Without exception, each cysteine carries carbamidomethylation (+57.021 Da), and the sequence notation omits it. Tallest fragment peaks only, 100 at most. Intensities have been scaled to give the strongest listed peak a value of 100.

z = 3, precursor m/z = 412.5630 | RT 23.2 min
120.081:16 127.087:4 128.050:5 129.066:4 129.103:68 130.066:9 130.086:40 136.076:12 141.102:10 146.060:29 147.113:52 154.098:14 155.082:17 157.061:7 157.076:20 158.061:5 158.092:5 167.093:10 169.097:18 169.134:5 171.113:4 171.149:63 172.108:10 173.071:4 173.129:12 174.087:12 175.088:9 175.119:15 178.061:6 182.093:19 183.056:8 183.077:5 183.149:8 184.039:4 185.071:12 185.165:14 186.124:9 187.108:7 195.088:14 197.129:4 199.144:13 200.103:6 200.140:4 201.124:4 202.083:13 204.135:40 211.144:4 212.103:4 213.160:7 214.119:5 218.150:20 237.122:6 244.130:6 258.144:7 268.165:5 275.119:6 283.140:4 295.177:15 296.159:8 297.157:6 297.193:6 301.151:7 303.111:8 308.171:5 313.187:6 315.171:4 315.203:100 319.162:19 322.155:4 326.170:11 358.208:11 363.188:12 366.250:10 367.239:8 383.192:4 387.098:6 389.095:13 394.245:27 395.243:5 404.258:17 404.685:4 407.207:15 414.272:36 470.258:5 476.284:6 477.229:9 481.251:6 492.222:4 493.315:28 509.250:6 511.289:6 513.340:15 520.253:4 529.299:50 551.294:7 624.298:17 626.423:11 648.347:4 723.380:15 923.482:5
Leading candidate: VVNSLGHPIDGK
Certainty: very strong, 99%
Also possible: n/a
Mods: none
Precursor error: +0.1 ppm
Matched intensity: 34%
Bond coverage: 7 of 11
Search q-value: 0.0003
Measured neutral mass: 1234.667 Da
Labelled peaks: 147.113 (y1+), 204.135 (y2+), 319.162 (y3+), 529.299 (y5+), 723.380 (y7+), 199.144 (b2+), 313.187 (b3+), 129.103 (y1-H2O+), 130.086 (y1-NH3+), 186.124 (y2-H2O+), 187.108 (y2-NH3+), 301.151 (y3-H2O+), 511.289 (y5-H2O+), 648.347 (y6-H2O+), 295.177 (b3-H2O+), 296.159 (b3-NH3+), 383.192 (b4-NH3+), 171.149 (a2+), 258.144 (int. SLG), 308.171 (int. LGH), 326.170 (int. PID)

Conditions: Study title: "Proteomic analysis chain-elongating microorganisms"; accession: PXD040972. Conditions of this sample: organism: Clostridium kluyveri-dominated enrichment culture; material: cell pellet; medium: mineral medium. Proteolysis was carried out with trypsin. Tandem mass spectra were obtained on Q Exactive by means of HCD fragmentation.